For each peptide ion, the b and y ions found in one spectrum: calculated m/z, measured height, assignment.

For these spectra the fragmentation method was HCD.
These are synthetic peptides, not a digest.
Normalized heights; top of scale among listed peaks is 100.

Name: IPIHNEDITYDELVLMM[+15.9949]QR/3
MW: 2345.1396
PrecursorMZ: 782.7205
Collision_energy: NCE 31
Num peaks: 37
175.119 23 y(1)
211.144 3 b(2)
291.130 2 y(4)^2+
303.178 13 y(2)
324.228 1 b(3)
347.672 7 y(5)^2+
397.207 16 y(6)^2+
410.203 7 b(7)^2+
450.213 27 y(3)
453.749 2 y(7)^2+
461.287 8 b(4)
466.745 4 b(8)^2+
575.330 2 b(5)
581.253 88 y(4)
656.314 56 b(11)^2+
657.315 28 y(10)^2+
694.337 100 y(5)
704.373 11 b(6)
707.839 1 y(11)^2+
720.836 30 b(12)^2+
764.381 3 y(12)^2+
777.378 5 b(13)^2+
793.406 59 y(6)
819.400 40 b(7)
821.894 3 y(13)^2+
883.454 1 b(15)^2+
906.490 10 y(7)
932.484 33 b(8)
1033.531 28 b(9)
1035.533 6 y(8)
1117.035 1 y(18)^2+
1150.559 4 y(9)
1196.595 13 b(10)
1311.622 15 b(11)
1313.623 2 y(10)
1440.664 23 b(12)
1553.748 11 b(13)

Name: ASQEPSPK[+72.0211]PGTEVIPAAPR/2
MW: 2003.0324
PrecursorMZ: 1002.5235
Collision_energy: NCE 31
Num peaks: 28
159.076 9 b(2)
175.119 16 y(1)
272.172 28 y(2)
287.135 10 b(3)
343.209 14 y(3)
416.178 23 b(4)
511.299 64 y(5)
513.230 8 b(5)
554.311 10 y(11)^2+
600.262 18 b(6)
624.383 16 y(6)
654.370 10 y(12)^2+
702.896 21 y(13)^2+
723.451 3 y(7)
746.412 2 y(14)^2+
794.938 57 y(15)^2+
852.494 10 y(8)
859.460 7 y(16)^2+
897.431 31 b(8)
953.541 4 y(9)
1010.563 2 y(10)
1107.616 100 y(11)
1152.553 4 b(11)
1307.732 10 y(12)
1404.785 32 y(13)
1493.748 10 b(14)
1588.869 32 y(15)
1829.928 1 b(18)

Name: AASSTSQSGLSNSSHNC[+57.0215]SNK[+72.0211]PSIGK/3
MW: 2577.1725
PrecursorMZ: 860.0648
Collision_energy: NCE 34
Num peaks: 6
143.081 46 b(2)
147.113 35 y(1)
204.134 54 y(2)
230.114 23 b(3)
317.218 20 y(3)
501.303 100 y(5)